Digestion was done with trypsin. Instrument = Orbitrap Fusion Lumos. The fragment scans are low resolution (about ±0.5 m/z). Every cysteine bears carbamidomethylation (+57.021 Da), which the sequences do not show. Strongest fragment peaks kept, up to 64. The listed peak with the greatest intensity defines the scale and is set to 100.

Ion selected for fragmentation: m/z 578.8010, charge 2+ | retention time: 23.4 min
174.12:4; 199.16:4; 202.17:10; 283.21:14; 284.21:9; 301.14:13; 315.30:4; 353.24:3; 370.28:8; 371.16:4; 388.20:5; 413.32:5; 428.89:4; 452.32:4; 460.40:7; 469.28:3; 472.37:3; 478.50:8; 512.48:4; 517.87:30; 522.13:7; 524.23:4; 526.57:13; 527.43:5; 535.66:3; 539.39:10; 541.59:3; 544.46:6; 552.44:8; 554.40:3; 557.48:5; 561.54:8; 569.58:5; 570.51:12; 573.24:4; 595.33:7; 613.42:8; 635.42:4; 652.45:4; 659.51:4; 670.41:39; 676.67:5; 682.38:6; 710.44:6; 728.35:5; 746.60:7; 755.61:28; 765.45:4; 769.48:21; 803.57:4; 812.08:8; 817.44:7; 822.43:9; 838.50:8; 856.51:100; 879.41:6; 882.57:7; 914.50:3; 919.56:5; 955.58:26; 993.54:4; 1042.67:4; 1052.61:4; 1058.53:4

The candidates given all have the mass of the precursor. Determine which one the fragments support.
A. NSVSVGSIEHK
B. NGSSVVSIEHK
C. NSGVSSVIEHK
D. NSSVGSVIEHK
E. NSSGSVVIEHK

Option A.

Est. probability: 0.99
Ion assignments: 174.12: a2, 202.17: b2, 283.21: b3-H2O, 284.21: y2 or b3-NH3, 301.14: b3, 370.28: b4-H2O, 388.20: b4, 413.32: y3, 469.28: b5-H2O, 478.50: y9++, 544.46: b6, 595.33: y5-H2O, 613.42: y5, 652.45: y6-H2O, 670.41: y6, 769.48: y7, 838.50: y8-H2O, 856.51: y8, 955.58: y9, 993.54: b10-NH3, 1042.67: y10